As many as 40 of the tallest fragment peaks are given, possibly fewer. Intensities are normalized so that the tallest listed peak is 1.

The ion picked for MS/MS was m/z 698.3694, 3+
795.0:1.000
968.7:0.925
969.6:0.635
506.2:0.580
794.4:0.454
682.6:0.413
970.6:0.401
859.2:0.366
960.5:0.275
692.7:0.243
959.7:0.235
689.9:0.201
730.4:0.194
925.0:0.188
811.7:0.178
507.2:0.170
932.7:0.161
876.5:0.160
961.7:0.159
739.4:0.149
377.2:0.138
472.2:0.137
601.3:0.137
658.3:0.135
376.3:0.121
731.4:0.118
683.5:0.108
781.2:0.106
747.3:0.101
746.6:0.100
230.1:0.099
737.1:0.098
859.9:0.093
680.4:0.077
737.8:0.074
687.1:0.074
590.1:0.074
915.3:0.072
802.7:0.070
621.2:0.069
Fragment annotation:
377.2	y3 +MAR
506.2	y4 +E
621.2	y5 +D
590.1	y8++ +SLK[TMT6plex]
682.6	y10++ +GQ
747.3	y11++ +E
811.7	y12++ +E
472.2	b2 +[TMT6plex]-LE
601.3	b3 +E
730.4	b4 +E
737.1	b9++
794.4	b10++ +D
859.2	b11++ +E
737.8	y11-H2O++
692.7	precursor-H2O+++
507.2	y4 M+1
731.4	b4 M+1
Possible identities:
#1 [TMT6plex]-LEEEGQSLK[TMT6plex]DEMAR (confidence 99%)
Theoretical neutral mass: 2092.0876 Da
Mass error: -0.6 ppm
Share of listed intensity explained: 39%
Bonds covered: 7 of 13
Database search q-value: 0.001
Source protein: Glial fibrillary acidic protein (GFAP, P14136)
Position in protein: 331-344
Species: Homo sapiens
Measured neutral mass: 2092.086 Da

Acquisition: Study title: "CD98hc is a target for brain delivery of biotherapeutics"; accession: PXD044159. Material from Homo sapiens was analysed. Digested with trypsin. Acquisition details: instrument Orbitrap Fusion, fragmentation CID. Fragment masses are of low resolution, good to about 0.5 m/z.